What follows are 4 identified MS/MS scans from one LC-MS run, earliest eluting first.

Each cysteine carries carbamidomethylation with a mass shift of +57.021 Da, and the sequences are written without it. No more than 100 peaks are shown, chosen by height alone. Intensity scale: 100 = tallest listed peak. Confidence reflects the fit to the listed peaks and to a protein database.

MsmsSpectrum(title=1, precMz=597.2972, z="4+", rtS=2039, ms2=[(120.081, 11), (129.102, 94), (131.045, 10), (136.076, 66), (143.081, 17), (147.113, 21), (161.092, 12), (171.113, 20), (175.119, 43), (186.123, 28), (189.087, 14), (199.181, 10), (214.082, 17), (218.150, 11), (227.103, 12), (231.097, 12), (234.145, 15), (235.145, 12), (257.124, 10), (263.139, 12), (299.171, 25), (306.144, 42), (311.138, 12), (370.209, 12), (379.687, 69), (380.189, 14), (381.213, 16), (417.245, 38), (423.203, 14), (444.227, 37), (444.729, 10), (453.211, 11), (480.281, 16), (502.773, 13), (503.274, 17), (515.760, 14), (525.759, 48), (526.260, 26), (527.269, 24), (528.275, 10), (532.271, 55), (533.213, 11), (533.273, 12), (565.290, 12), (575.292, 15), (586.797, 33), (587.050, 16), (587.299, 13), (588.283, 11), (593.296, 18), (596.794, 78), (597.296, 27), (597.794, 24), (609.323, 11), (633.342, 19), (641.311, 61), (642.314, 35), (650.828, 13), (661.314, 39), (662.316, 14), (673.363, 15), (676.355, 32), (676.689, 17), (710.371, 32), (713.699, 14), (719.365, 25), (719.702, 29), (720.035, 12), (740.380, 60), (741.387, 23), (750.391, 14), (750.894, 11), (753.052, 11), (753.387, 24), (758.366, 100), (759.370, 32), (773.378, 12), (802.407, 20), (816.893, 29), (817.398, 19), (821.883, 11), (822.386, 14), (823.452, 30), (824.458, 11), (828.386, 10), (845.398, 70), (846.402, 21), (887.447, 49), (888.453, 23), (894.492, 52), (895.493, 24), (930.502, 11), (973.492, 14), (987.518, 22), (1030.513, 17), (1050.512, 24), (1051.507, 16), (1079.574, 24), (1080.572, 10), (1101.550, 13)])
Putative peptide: (+42.01)-STEEARKELQAAGKSPEDLER, probability 90%
Explained intensity: 35%; Backbone bonds with an ion: 15 of 20; From protein: Glucose-6-phosphate isomerase (GPI, P06744)
Fragment matches: y6 at 758.366 | y7 at 845.398 | y6^2 at 379.687 | y4 at 532.271 | y1 at 175.119 | y5 at 661.314 | y3 at 417.245 | y11^2 at 586.797 | y18^3 at 676.355 | y6 13C at 759.370 | y19^3 13C at 719.702 | p^4 at 597.296 | y19^3 at 719.365 | y20^3 13C at 753.387 | y7 13C at 846.402 | y17^3 at 633.342 | y18^3 13C at 676.689 | y9 at 1030.513 | y7^2 at 423.203 | y5 13C at 662.316 | y8 at 973.492 | y9^2 at 515.760 | y6^2 13C at 380.189 | y11^2 13C at 587.299 | y10 at 1101.550 | y12^2 at 650.828 | b2 at 231.097 | int GKSP at 370.209 | y19^3 13C2 at 720.035 | y4 13C at 533.273 | y20^3 at 753.052

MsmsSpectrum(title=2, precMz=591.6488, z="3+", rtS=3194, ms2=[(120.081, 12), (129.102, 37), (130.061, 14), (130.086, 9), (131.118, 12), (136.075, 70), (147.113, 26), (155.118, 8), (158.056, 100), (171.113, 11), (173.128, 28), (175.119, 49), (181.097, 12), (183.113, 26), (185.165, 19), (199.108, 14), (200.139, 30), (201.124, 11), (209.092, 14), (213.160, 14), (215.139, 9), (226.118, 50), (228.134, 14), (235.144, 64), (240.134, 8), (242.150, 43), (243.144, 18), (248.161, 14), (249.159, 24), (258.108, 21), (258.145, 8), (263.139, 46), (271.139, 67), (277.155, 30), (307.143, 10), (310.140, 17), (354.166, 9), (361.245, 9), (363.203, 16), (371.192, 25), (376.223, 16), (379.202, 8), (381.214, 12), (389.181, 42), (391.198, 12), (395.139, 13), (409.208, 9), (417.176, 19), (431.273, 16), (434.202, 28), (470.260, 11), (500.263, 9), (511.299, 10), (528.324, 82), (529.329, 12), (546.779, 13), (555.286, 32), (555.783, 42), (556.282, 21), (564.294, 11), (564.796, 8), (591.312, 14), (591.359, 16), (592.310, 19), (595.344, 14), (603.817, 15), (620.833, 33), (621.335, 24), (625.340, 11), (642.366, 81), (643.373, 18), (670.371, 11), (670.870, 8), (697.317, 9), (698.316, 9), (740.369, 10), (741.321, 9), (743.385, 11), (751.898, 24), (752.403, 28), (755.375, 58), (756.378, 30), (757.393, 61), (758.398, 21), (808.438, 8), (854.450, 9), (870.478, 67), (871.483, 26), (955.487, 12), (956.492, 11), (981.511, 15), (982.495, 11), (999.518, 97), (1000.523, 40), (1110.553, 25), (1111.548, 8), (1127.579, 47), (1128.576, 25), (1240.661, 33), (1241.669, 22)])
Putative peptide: (+43.01)-NIYVLQELDNPGAKR, probability 99%
Explained intensity: 73%; Backbone bonds with an ion: 12 of 14; From protein: X-ray repair cross-complementing protein 6 (XRCC6, P12956)
Fragment matches: b1 at 158.056 | y9 at 999.518 | y5 at 528.324 | y6 at 642.366 | immonium Y at 136.075 | y8 at 870.478 | b2 at 271.139 | int YV-CO at 235.144 | y7 at 757.393 | int PGA at 226.118 | y1 at 175.119 | y10 at 1127.579 | int YV at 263.139 | int LQ at 242.150 | y10-NH3^2 at 555.783 | y9 13C at 1000.523 | y11 at 1240.661 | y11^2 at 620.833 | y10-H2O^2 at 555.286 | int AK at 200.139 | int IY at 277.155 | b3 at 434.202 | y13^2 13C at 752.403 | y8 13C at 871.483 | y10 13C at 1128.576 | y10-NH3 at 1110.553 | int LQE at 371.192 | int IY-CO at 249.159 | y11^2 13C at 621.335 | y13^2 at 751.898 | y11 13C at 1241.669 | y7 13C at 758.398 | int QE at 258.108 | y10-NH3^2 13C at 556.282 | int VL-CO at 185.165 | b3-NH3 at 417.176 | a2 at 243.144 | y6 13C at 643.373 | y4 at 431.273 | int IYV at 376.223 | y9-H2O at 981.511 | int VL at 213.160 | a1 at 130.061 | y5 13C at 529.329 | y12^2 at 670.371 | int VLQE at 470.260 | y10^2 at 564.294 | y9-NH3 at 982.495 | y6-NH3 at 625.340 | y13-NH3^2 at 743.385 | y7-NH3 at 740.369 | y5-NH3 at 511.299 | y9^2 at 500.263 | y7^2 at 379.202 | y10^2 13C at 564.796 | y10-NH3 13C at 1111.548 | y12^2 13C at 670.870 | y14^2 at 808.438

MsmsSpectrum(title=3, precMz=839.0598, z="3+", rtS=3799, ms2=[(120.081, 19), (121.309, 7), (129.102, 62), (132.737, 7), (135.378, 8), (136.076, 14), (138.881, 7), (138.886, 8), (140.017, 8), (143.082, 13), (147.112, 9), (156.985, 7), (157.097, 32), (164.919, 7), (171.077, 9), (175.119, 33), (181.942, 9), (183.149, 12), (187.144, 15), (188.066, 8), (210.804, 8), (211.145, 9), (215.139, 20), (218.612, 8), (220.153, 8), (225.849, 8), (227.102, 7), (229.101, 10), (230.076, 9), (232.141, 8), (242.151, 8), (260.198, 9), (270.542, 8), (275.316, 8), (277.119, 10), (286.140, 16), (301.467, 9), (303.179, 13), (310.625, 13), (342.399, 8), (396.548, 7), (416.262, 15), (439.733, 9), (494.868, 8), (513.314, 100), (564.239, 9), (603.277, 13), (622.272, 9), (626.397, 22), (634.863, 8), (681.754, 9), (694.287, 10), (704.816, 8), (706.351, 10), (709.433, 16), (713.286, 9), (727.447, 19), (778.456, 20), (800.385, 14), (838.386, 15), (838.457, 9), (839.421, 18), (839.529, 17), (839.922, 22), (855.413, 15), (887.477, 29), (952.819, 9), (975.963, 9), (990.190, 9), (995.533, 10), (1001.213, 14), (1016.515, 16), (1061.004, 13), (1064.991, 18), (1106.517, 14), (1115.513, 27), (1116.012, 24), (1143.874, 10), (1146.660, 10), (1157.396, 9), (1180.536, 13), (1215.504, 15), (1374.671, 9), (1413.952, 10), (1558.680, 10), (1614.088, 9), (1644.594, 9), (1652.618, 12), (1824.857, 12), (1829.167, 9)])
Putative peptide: (+43.01)-LETCFLRYEDEECTLPIAGR, probability 99%
Explained intensity: 47%; Backbone bonds with an ion: 13 of 19; From protein: Fibrillin-1 (FBN1, P35555)
Fragment matches: y5 at 513.314 | a1 at 129.102 | y1 at 175.119 | b1 at 157.097 | y8 at 887.477 | y18^2 at 1115.513 | y18^2 13C at 1116.012 | y6 at 626.397 | int TL at 215.139 | immonium F at 120.081 | y7 at 727.447 | y17^2 at 1064.991 | y9 at 1016.515 | b2 at 286.140 | y7-H2O at 709.433 | y4 at 416.262 | int TL-CO at 187.144 | y18-H2O^2 at 1106.517 | immonium Y at 136.076 | y3 at 303.179 | int LP-CO at 183.149 | b5 at 694.287 | int LP at 211.145 | int RYED at 564.239 | y2 at 232.141 | int IAG at 242.151

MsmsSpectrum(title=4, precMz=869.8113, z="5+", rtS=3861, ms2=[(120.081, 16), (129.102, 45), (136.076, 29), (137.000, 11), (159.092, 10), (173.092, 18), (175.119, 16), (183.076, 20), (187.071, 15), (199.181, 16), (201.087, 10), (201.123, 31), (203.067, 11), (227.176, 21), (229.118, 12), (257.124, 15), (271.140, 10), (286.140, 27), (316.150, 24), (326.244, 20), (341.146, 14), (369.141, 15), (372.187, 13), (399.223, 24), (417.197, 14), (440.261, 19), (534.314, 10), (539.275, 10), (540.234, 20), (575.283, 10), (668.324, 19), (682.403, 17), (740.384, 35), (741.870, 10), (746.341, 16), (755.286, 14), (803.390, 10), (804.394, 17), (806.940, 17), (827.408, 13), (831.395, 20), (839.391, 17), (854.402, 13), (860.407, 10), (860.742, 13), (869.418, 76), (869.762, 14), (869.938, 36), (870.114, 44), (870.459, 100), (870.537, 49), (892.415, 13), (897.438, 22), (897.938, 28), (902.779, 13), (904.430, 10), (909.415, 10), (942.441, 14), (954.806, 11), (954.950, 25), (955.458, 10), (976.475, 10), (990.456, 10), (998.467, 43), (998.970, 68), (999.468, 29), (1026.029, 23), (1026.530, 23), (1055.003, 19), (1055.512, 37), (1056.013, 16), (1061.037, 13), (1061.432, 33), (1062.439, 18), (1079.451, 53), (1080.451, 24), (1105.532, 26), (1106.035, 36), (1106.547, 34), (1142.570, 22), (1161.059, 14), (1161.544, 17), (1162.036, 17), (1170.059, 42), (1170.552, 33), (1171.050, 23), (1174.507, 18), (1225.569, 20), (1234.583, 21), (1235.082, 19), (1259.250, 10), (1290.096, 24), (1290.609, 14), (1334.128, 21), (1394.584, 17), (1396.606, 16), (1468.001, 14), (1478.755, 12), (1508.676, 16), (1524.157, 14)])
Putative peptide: EALKDEYDDLSDLTAAQQETLSDWESQFTFKYHHVGK, probability 90%
Explained intensity: 48%; Backbone bonds with an ion: 13 of 36; From protein: Membrane-associated progesterone receptor component 1 (PGRMC1, O00264)
Fragment matches: y16^2 13C at 998.970 | b9 at 1079.451 | y1-H2O at 129.102 | y16^2 at 998.467 | y19^2 at 1170.059 | y17^2 13C at 1055.512 | y18^2 13C at 1106.035 | y6 at 740.384 | b9-H2O at 1061.432 | y19^2 13C at 1170.552 | immonium Y at 136.076 | y16^2 13C2 at 999.468 | y14^2 13C at 897.938 | y18^2 at 1105.532 | y15^2 at 954.950 | b9 13C at 1080.451 | int DLS at 316.150 | y19^2 13C2 at 1171.050 | y14^2 at 897.438 | b7-H2O at 831.395 | b2-H2O at 183.076 | b9^2 at 540.234 | y20-NH3^2 at 1225.569 | y4 at 440.261 | b6-H2O at 668.324 | y17^2 at 1055.003 | b9-H2O 13C at 1062.439 | a2 at 173.092 | b10-H2O at 1174.507 | b12 at 1394.584 | y19-NH3^2 at 1161.544 | y19-NH3^2 13C at 1162.036 | y13^2 at 804.394 | y17^2 13C2 at 1056.013 | immonium F at 120.081 | y19-H2O^2 at 1161.059 | int SDLT at 417.197 | int TAAQ at 372.187 | y12 at 1478.755 | b2 at 201.087 | immonium W at 159.092 | int AAQ at 271.140 | y15^2 13C at 955.458 | b5-H2O at 539.275

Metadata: The sample was sourced from Homo sapiens. Proteins were cut into peptides with trypsin. Fragmentation method: HCD.